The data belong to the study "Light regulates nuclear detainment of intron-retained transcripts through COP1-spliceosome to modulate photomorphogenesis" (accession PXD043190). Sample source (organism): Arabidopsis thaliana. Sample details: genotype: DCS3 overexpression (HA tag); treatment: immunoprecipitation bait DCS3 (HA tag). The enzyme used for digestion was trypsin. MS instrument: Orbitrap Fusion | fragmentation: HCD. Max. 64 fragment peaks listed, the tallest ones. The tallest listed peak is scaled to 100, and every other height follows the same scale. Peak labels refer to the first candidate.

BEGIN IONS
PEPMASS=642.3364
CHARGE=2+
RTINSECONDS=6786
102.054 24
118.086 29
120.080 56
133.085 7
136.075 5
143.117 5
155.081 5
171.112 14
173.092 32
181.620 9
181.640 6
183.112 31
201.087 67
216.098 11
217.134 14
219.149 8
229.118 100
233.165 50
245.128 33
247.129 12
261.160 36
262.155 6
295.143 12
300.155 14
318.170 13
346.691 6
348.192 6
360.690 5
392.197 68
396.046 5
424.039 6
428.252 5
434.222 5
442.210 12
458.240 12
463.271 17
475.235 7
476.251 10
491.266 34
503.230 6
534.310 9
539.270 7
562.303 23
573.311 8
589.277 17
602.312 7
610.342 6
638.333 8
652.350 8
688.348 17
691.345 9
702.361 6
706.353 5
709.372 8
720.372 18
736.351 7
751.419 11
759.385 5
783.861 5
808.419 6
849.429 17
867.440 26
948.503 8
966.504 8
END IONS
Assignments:
229.118	y2-H2O
392.197	internal PFF
201.087	internal AE
120.080	immonium F
233.165	a2
261.160	b2
491.266	internal PFFV
245.128	internal PF
173.092	internal AE-CO
118.086	y1
867.440	b7
102.054	immonium E
562.303	internal PFFVA
720.372	b6
849.429	b7-H2O
171.112	internal VA
217.134	internal PF-CO
300.155	y3-H2O
318.170	y3
295.143	internal FF
247.129	y2
458.240	b4-H2O
216.098	internal SQ
476.251	b4
691.345	internal PFFVAE
573.311	b5
948.503	b8-H2O
966.504	b8
808.419	y7
348.192	b3
702.361	b6-H2O
143.117	internal VA-CO
Best hit: FLSQPFFVAEV [0.99]
PTMs: none
Formula: C64H90N12O16
Precursor error: -1.2 ppm
Protein: ATP synthase subunit beta, chloroplastic (atpB, P19366)
Location: 430-440
Precursor neutral mass: 1282.658 Da
Peptide ends: one end was not made by the enzyme
Stretches of unproven order: F1-L2